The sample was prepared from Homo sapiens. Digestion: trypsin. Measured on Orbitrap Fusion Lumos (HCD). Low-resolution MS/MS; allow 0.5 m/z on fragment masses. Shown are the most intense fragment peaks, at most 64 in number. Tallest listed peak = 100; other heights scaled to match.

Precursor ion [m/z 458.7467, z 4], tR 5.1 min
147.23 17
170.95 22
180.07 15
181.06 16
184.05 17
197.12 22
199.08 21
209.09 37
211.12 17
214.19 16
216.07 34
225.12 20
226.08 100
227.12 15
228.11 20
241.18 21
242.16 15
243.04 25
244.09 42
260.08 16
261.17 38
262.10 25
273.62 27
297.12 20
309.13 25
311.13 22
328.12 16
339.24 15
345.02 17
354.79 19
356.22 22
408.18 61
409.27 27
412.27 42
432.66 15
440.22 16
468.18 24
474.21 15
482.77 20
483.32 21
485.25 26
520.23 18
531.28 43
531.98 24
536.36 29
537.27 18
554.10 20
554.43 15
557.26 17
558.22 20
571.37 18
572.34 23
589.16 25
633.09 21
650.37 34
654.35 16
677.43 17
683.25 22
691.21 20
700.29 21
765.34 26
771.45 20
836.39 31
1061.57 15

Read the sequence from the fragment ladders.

A neutral mass of 1830.958 Da follows from the precursor at m/z 458.7467 with charge 4+.

y fragments, read from the C-terminus, starting with one water and one proton (19.018):
y1 147.23: +128.21 = K/Q
y2 261.17: +113.94 = N
y3 408.18: +147.01 = F
y4 536.36: +128.18 = K/Q
y5 650.37: +114.01 = N
y6 765.34: +114.97 = D
y7 836.39: +71.05 = A
y9 1061.57: +225.18 = a gap (could be K/Q + P, in either order)
Interval from the last y ion to the full peptide (MH+): 770.39 = a gap, left open

b series from the N-terminal end, starting value H+ (1.007):
b 356.22: +355.21 = a gap, left open
b 485.25: +129.03 = E
b 572.34: +87.09 = S
b 700.29: +127.95 = K/Q
b 771.45: +71.16 = A

The steps fix <355.21>ES(K/Q)A<225.18>ADN(K/Q)FN(K/Q), where a mass stands for residues that they leave open.

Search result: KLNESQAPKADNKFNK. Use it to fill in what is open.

KLN weighs 355.222, for the gap of 355.21.
PK weighs 225.148, for the gap of 225.18.
Total: 1830.959 Da calculated, 1830.958 Da from the precursor.

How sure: 0.99
Peaks accounted for: 147.23 (y1), 261.17 (y2), 408.18 (y3), 536.36 (y4), 650.37 (y5), 765.34 (y6), 836.39 (y7), 482.77 (y8 2+), 1061.57 (y9), 356.22 (b3), 485.25 (b4), 572.34 (b5), 700.29 (b6), 771.45 (b7), 244.09 (y2-NH3), 225.12 (b2-NH3), 339.24 (b3-NH3), 214.19 (a2), 243.04 (b4 2+ or y2-H2O), 531.28 (y9 2+ or y14 3+)